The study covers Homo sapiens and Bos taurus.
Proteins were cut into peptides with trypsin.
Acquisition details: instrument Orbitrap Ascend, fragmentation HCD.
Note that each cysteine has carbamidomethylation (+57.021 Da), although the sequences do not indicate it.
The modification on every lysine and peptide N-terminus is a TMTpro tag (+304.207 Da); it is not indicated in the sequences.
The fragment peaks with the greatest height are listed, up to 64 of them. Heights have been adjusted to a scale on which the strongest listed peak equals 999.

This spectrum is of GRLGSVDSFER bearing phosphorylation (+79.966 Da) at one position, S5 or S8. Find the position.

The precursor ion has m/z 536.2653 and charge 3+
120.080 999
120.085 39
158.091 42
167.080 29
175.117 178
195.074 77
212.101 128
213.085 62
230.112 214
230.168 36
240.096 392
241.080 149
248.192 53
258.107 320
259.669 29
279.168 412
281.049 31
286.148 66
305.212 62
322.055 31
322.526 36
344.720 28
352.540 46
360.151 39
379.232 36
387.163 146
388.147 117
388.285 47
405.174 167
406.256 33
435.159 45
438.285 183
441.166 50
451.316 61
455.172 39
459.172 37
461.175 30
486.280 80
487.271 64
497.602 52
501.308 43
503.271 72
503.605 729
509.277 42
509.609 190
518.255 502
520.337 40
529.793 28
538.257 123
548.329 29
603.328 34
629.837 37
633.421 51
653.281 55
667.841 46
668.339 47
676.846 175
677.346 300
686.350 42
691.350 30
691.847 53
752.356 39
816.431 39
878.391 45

On the basis of y4 at 538.257, y5 at 653.281 and y6 at 752.356, the site that fits is S5, not S8. The residue carrying it is S5: GRLGS[Phospho]VDSFER.

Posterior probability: 99%
Fragment annotation:
120.080,imm F
158.091,y1-NH3
175.117,y1
259.669,b2^2+
286.148,y2-H2O
305.212,intact tag
344.720,b4^2+
379.232,b5-H3PO4^2+
486.280,b7-H3PO4^2+
501.308,b2-NH3
503.605,prec-H3PO4^3+
529.793,b8-H3PO4^2+
538.257,y4
603.328,b9-H3PO4^2+
653.281,y5
667.841,b10-H3PO4^2+
668.339,b10-H3PO4^2+ isotope
752.356,y6
878.391,y8-H3PO4